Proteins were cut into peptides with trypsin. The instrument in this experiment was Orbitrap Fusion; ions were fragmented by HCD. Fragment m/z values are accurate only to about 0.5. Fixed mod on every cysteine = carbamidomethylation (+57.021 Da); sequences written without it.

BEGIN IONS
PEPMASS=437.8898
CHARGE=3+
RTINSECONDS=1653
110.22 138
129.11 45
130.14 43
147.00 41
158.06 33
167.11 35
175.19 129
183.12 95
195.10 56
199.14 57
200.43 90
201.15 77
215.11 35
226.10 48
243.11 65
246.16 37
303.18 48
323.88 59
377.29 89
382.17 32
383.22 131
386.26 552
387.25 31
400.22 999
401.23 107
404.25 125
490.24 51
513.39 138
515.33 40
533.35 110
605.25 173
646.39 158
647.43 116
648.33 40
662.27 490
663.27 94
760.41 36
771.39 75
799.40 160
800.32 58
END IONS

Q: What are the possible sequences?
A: RGFEDGHIPGAR (prob. 99%)

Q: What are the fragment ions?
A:
| m/z | ion |
|---|---|
| 110.22 | immonium H |
| 129.11 | a1 |
| 158.06 | y1-NH3 |
| 175.19 | y1 |
| 246.16 | y2 |
| 303.18 | y3 |
| 382.17 | y4-H2O |
| 383.22 | y4-NH3 |
| 386.26 | y11 3+ |
| 400.22 | y4 |
| 401.23 | y4 isotope |
| 490.24 | b4 |
| 513.39 | y5 |
| 605.25 | b5 |
| 662.27 | b6 |
| 663.27 | b6 isotope |
| 799.40 | b7 |
| 800.32 | b7 isotope |

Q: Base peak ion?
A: m/z 400.22, ion y4, the last 4 residues (PGAR), charge 1+.

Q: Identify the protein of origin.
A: Rhodanese domain-containing protein (SB4_15155, A0A147IN90, Sphingomonas sanguinis), residues 38 to 49 (shared; other genes: 1).

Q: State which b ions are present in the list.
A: b4, b5, b6 and b7.

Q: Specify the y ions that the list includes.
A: y1, y2, y3, y4, y5 and y11.